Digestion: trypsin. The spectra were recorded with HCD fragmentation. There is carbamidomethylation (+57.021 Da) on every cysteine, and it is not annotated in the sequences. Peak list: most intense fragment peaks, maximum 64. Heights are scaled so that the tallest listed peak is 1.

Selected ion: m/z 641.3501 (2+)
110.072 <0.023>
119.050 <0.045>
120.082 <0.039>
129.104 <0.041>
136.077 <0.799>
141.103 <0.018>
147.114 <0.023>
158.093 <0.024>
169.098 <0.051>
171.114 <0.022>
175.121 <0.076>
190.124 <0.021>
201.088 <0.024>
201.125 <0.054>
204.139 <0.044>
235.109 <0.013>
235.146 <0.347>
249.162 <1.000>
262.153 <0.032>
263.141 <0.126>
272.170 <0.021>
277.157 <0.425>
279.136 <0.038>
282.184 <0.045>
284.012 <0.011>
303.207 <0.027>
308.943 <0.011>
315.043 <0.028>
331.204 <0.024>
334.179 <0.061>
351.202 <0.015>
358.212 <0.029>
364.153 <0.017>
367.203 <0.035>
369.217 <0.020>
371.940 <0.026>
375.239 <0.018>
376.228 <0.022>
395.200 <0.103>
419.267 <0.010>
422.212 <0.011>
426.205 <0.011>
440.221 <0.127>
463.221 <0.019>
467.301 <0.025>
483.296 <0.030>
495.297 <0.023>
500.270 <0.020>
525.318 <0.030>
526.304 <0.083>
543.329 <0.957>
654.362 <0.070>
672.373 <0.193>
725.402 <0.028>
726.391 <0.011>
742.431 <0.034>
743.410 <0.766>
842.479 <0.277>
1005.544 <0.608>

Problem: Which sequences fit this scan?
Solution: YIYVAQ(deam)PALSR
Conf.: 0.99
Not ruled out: none

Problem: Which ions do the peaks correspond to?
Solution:
175.121  y1 +R
262.153  y2 +S
375.239  y3 +L
543.329  y5 +PA
272.170  y5^2
672.373  y6 +Q(deam)
743.410  y7 +A
842.479  y8 +V
1005.544  y9 +Y
277.157  b2 +YI
440.221  b3 +Y
158.093  y1-17
358.212  y3-17
525.318  y5-18
526.304  y5-17
654.362  y6-18
725.402  y7-18
726.391  y7-17
422.212  b3-18
249.162  a2
141.103  internal PA-28
169.098  internal PA
171.114  internal VA
201.088  internal AQ(deam)
201.125  internal LS
235.146  internal YV-28
263.141  internal YV
282.184  internal PAL
334.179  internal YVA
369.217  internal PALS
376.228  internal IYV
463.221  internal YVAQ(deam)
136.077  imm. Y